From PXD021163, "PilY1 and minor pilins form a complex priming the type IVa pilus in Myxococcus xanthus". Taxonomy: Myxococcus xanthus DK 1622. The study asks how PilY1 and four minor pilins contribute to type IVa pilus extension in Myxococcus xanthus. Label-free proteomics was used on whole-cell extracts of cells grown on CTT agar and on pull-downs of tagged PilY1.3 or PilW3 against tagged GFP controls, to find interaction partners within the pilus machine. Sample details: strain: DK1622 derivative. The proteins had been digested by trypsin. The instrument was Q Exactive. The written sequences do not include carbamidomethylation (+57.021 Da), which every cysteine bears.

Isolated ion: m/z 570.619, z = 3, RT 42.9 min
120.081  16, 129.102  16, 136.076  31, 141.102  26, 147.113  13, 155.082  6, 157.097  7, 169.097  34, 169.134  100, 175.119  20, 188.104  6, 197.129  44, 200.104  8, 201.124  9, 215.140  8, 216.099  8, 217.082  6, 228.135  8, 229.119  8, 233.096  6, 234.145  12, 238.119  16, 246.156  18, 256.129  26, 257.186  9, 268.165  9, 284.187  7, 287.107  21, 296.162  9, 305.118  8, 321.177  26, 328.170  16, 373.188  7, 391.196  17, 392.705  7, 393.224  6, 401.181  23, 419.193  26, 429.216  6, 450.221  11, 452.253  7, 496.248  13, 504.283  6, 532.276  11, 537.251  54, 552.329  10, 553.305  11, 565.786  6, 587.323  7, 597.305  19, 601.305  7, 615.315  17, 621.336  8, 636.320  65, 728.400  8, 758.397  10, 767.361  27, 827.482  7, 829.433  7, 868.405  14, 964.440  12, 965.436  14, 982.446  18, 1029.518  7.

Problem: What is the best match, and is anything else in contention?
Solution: PVPASYINTMVSESSK (0.99)

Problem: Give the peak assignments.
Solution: {"169.13": "a2", "636.32": "y6", "537.25": "y5", "197.13": "b2", "169.10": "PA internal", "136.08": "Imm-Y", "767.36": "y7", "141.10": "PA-CO internal", "321.18": "y3", "419.19": "PASY internal", "256.13": "PAS internal", "597.31": "b6-H2O", "982.45": "y9", "615.32": "b6", "391.20": "YIN internal", "129.10": "y1-H2O", "238.12": "PAS-H2O internal", "965.44": "y9-H2O M+1", "868.41": "y8", "147.11": "y1", "964.44": "y9-H2O", "234.15": "y2", "532.28": "PASYI internal", "450.22": "y4", "268.17": "VPA internal", "228.14": "IN internal", "216.10": "NT internal", "728.40": "b7", "587.32": "a6", "452.25": "b5", "217.08": "SE internal", "188.10": "NT-CO internal", "233.10": "TM internal"}

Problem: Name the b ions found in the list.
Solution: b2, b5, b6 and b7.